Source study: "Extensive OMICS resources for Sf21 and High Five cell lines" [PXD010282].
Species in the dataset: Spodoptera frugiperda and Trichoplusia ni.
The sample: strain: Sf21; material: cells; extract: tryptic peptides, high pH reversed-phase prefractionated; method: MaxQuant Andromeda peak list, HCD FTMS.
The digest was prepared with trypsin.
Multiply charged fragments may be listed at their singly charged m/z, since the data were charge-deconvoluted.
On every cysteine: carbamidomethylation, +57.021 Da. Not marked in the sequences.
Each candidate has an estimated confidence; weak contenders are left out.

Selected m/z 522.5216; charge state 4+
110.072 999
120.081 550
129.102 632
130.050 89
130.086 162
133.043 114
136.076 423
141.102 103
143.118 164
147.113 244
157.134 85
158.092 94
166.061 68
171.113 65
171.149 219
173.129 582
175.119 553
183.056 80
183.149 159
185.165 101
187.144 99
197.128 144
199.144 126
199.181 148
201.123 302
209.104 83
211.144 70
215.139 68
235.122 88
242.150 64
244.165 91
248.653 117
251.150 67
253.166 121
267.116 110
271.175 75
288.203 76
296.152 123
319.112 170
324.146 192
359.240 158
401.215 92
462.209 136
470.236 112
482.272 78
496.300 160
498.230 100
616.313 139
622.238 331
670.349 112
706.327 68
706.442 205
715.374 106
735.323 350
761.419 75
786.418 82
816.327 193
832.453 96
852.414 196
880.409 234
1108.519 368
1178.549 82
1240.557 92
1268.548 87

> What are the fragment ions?
y1+ 175.119, y2+ 288.203, y3+ 359.240, y4+ 496.300, y4++ 248.653, y6+ 706.442, b4+ 482.272, b7+ 880.409, b9+ 1108.519, b10+ 1268.548, y1-NH3+ 158.092, y2-NH3+ 271.175, b2-NH3+ 253.166, a7+ 852.414, a10+ 1240.557, imm(H) 110.072, imm(C(cam)) 133.043

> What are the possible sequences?
LRPDCTHIDCIPLHAIR 0.99

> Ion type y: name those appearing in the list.
y1, y2, y3, y4 and y6.

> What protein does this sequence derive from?
Disks large homolog 5 isoform X1 (LOC118271678, A0A9R0ET45, Spodoptera frugiperda), residues 1712 to 1728; it is shared, with other genes numbering 1.

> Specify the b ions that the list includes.
b4, b7, b9 and b10.

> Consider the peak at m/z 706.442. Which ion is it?
What appears at m/z 706.442 is y6+, namely the last 6 residues (PLHAIR), charge 1+.